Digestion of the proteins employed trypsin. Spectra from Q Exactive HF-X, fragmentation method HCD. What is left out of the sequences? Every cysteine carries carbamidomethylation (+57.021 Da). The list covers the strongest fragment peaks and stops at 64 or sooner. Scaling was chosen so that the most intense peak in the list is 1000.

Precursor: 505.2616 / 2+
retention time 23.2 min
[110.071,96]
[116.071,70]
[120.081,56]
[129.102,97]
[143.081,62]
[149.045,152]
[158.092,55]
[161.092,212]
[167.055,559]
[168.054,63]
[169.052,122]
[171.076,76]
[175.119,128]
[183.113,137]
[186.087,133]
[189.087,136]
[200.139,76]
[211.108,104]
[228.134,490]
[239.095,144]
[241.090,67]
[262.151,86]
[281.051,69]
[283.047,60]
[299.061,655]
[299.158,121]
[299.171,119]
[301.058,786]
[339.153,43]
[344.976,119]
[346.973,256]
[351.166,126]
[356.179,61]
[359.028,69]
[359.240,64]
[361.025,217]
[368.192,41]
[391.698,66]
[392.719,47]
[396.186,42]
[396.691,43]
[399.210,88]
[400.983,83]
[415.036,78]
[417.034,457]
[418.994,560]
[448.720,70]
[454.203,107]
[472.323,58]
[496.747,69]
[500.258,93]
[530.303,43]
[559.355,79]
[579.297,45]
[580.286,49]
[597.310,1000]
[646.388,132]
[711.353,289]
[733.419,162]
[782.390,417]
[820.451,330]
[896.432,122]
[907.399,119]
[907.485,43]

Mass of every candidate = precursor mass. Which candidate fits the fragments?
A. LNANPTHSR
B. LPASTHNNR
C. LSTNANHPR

Result: A, LNANPTHSR.

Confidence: 99%
Annotated peaks: 597.310 -> y5, 228.134 -> b2, 782.390 -> y7, 711.353 -> y6, 175.119 -> y1, 896.432 -> y8, 299.158 -> y5 2+, 299.171 -> b3, 211.108 -> b2-NH3, 110.071 -> immonium H, 500.258 -> y4, 399.210 -> y3, 262.151 -> y2, 200.139 -> a2, 448.720 -> y8 2+, 496.747 -> prec-NH3 2+, 391.698 -> y7 2+, 356.179 -> y6 2+, 158.092 -> y1-NH3, 580.286 -> y5-NH3, 579.297 -> y5-H2O, 396.186 -> b4-NH3